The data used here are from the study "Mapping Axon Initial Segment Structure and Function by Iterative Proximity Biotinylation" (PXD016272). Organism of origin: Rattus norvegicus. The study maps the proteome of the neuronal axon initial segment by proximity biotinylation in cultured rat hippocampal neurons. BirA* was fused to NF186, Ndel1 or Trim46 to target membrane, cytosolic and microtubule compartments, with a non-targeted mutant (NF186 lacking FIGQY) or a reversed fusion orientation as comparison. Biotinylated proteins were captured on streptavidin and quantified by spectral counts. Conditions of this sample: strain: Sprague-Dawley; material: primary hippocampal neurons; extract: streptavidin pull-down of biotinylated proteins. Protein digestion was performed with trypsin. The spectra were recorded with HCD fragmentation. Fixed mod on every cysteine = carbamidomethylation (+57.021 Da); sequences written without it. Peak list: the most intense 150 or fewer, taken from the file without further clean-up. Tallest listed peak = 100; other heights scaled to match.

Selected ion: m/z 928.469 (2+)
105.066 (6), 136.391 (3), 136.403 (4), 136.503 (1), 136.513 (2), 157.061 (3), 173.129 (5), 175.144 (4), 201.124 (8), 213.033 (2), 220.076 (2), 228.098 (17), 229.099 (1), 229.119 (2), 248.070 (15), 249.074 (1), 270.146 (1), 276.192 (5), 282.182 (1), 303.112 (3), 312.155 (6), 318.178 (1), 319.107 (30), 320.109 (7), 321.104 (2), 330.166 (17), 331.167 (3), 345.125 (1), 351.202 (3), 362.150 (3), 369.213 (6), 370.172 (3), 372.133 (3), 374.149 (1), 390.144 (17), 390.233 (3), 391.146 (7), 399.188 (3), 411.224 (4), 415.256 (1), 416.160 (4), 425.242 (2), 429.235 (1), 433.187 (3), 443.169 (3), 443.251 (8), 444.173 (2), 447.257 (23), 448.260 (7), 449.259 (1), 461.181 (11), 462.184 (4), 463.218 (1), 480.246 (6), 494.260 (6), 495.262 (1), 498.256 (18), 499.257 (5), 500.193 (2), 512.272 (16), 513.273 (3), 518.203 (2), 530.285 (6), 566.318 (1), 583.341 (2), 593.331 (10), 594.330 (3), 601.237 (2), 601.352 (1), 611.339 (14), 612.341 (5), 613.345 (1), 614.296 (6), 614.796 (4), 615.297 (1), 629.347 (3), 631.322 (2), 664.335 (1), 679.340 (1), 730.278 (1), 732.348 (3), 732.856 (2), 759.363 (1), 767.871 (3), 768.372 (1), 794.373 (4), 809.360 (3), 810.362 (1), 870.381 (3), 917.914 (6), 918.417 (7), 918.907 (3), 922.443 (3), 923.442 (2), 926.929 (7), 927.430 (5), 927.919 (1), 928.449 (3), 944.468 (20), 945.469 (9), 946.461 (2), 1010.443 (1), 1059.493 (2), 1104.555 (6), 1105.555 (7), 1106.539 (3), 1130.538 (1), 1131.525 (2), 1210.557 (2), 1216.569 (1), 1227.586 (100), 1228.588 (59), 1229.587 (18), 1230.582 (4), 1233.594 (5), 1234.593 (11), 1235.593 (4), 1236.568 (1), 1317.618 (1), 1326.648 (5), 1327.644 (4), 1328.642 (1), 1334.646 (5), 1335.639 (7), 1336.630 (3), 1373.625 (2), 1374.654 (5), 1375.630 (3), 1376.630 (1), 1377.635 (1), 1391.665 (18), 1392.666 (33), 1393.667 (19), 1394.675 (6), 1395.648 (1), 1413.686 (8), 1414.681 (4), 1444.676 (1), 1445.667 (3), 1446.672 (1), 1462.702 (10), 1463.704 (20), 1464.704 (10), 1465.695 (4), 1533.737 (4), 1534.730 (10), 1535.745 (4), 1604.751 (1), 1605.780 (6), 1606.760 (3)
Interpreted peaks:
* 1227.586 = y12
* 1228.588 = y12 isotope
* 944.468 = y9
* 1229.587 = y12 2nd isotope
* 330.166 = b3
* 512.272 = b5-H2O
* 611.339 = b6-H2O
* 945.469 = y9 isotope
* 201.124 = b2
* 1413.686 = y14
* 443.251 = b4
* 312.155 = b3-H2O
* 614.296 = y12++
* 530.285 = b5
* 1326.648 = y13
* 612.341 = b6-H2O isotope
* 173.129 = a2
* 614.796 = y12++ isotope
* 1414.681 = y14 isotope
* 1230.582 = y12 3rd isotope
* 1327.644 = y13 isotope
* 629.347 = b6
* 513.273 = b5-H2O isotope
* 331.167 = b3 isotope
* 1059.493 = y10
* 1210.557 = y12-NH3
* 425.242 = b4-H2O
* 601.352 = a6
* 615.297 = y12++ 2nd isotope
* 429.235 = int VELS
* 613.345 = b6-H2O 2nd isotope
* 1130.538 = y11
* 1328.642 = y13 2nd isotope
* 415.256 = a4
Leading candidate: TVELSVPADPANLDSEAK
Estimated confidence: high, 90%
Chemical formula: C79H130N20O31
Matched intensity: 38%
Cleavages seen: 8 of 17
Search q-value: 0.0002
Residues whose order the peaks leave open: T1-V2, P10-K18